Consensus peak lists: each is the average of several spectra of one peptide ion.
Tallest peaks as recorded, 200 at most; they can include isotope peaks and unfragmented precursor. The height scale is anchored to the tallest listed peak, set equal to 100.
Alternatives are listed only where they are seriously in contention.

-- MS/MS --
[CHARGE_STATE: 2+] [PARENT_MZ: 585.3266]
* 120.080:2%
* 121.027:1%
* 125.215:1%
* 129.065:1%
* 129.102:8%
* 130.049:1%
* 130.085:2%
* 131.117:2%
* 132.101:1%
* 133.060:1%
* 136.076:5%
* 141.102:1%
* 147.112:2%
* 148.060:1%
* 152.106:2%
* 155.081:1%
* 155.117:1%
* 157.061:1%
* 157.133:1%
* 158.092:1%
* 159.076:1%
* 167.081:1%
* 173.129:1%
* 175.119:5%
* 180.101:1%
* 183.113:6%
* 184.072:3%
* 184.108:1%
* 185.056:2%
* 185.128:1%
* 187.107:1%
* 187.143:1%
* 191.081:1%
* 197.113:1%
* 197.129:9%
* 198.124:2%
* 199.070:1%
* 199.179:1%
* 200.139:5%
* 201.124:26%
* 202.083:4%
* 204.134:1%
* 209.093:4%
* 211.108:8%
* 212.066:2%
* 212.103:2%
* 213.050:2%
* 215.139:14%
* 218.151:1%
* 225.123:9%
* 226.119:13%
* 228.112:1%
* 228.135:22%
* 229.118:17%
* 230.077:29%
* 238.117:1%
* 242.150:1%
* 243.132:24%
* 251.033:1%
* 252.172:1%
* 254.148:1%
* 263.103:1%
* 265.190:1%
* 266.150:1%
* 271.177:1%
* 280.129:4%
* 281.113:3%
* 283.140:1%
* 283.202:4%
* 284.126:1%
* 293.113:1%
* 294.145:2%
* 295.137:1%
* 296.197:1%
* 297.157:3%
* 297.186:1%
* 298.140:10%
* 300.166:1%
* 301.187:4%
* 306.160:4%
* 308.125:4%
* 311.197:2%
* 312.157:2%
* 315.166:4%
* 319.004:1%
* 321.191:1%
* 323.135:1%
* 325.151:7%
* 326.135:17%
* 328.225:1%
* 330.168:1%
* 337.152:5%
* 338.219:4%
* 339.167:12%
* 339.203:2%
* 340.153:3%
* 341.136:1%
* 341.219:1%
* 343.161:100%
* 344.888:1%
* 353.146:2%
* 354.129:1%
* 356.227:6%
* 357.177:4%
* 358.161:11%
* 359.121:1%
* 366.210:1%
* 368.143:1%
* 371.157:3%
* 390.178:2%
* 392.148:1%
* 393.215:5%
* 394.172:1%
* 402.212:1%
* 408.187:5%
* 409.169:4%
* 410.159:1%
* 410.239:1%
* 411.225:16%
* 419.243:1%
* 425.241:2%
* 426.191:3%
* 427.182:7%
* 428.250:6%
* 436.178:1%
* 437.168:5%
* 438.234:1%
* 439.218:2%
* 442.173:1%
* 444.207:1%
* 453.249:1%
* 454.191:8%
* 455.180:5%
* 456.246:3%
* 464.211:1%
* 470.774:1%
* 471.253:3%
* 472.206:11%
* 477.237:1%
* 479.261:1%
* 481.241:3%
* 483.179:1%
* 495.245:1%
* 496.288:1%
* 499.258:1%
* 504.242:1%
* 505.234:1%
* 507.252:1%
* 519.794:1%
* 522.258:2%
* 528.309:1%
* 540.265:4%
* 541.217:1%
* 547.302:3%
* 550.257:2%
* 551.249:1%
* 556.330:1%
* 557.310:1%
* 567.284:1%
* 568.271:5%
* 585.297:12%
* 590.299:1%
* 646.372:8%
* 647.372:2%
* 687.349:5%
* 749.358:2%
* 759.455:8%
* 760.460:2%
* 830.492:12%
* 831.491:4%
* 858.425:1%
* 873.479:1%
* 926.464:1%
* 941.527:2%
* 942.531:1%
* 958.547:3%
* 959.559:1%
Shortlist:
  GGPQALVQIMR (probable, 90%)
Molecular formula: C50H88N16O14S
Calculated mass: 1168.6387 Da
Explained intensity: 9%
Protein match: Junction plakoglobin (JUP, P14923)
Residues: 310-320
Fragment matches:
158.092 y1-NH3
175.119 y1
184.108 a3
212.103 b3
306.160 y2
323.135 b4-NH3
394.172 b5-NH3
402.212 y3-NH3
419.243 y3
507.252 b6-NH3
519.794 y9-NH3++
528.309 y9++
547.302 y4
646.372 y5
647.372 y5 iso1
759.455 y6
760.460 y6 iso1
830.492 y7
831.491 y7 iso1
941.527 y8-NH3
942.531 y8-NH3 iso1
958.547 y8
959.559 y8 iso1

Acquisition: The material is from Homo sapiens. Peptide fragmentation: HCD.